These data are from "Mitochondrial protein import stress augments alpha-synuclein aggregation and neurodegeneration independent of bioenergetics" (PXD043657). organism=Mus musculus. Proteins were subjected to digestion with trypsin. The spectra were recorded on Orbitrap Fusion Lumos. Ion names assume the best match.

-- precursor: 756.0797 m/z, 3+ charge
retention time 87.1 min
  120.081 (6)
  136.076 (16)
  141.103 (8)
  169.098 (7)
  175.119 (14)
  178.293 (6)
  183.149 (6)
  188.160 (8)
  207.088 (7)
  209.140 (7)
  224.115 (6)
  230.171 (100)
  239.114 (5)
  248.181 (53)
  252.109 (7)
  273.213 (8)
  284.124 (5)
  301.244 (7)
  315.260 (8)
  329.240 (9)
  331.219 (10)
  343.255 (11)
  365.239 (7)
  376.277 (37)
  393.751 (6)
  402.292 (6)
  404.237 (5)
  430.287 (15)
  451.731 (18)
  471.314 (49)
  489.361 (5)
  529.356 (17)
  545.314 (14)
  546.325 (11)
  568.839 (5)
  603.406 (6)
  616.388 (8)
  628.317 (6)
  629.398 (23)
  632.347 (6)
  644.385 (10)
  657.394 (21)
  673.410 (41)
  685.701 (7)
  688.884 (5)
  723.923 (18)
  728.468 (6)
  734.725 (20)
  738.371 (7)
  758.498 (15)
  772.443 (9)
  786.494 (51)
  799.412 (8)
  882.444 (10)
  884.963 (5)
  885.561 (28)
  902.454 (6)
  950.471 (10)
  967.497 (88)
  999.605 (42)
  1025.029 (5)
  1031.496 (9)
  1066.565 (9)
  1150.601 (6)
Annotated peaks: y1 = 175.119, tag ion = 230.171, b1 = 331.219, a2 = 402.292, b2 = 430.287, b3 = 529.356, b9++ = 568.839, b4 = 616.388, y5-CH4SO = 628.317, b5 = 673.410, a6 = 758.498, b6 = 786.494, b7 = 885.561, y8-CH4SO = 967.497, b8 = 999.605, y8 = 1031.496, y9-CH4SO = 1066.565
Sequence: [TMT6plex]-TVVSGLVNHVPLEQM[Oxidation]QNR (prob. 0.99)
Calculated monoisotopic mass: 2265.2102 Da
Mass error: +3.1 ppm
Share of listed intensity explained: 47%
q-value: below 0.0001
Protein match: Aminoacyl tRNA synthase complex-interacting multifunctional protein 1 (Aimp1, P31230)
Protein's organism: Mus musculus
Measured neutral mass: 2265.217 Da
Residues the ladder does not order: P11-N17